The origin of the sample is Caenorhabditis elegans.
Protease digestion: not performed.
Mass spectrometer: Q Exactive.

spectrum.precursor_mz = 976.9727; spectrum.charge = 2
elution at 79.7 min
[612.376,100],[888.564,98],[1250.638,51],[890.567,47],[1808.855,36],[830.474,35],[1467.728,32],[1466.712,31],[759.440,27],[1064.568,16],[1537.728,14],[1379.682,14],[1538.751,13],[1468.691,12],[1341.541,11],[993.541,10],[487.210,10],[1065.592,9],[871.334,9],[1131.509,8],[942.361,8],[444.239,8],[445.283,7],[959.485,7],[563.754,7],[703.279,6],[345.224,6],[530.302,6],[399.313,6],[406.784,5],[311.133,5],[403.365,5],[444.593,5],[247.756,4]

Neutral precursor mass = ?
With 1.00728 as the proton mass, (m/z − 1.00728) × 2 = 1951.931 Da.

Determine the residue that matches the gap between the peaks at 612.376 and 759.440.
The spacing comes out at 147.064. That corresponds to phenylalanine (F), residue mass 147.068.

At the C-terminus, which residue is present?
Leucine or isoleucine [L/I].

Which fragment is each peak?
345.224 y3, 612.376 y6, 759.440 y7, 830.474 y8, 993.541 y9, 1064.568 y10, 1250.638 y12, 1379.682 y13, 1466.712 y14, 1537.728 y15, 1808.855 y18, 487.210 b6, 703.279 b8, 1341.541 b14, 311.133 b4-H2O, 871.334 b10-H2O, 942.361 b11-H2O

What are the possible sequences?
SGPSSASEGEAYAFPGLRGL
Match confidence: 99%

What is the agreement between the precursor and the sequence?
The theoretical value, m/z 976.9711, yields a relative error of +1.7 ppm.

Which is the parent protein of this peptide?
Neuropeptide-Like Protein (nlp-58, B3WFV5), residues 41 to 60.

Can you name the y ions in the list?
y3, y6, y7, y8, y9, y10, y12, y13, y14, y15 and y18.

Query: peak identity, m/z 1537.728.
The ion at m/z 1537.728 is y15, corresponding to the last 15 residues (ASEGEAYAFPGLRGL), charge 1+.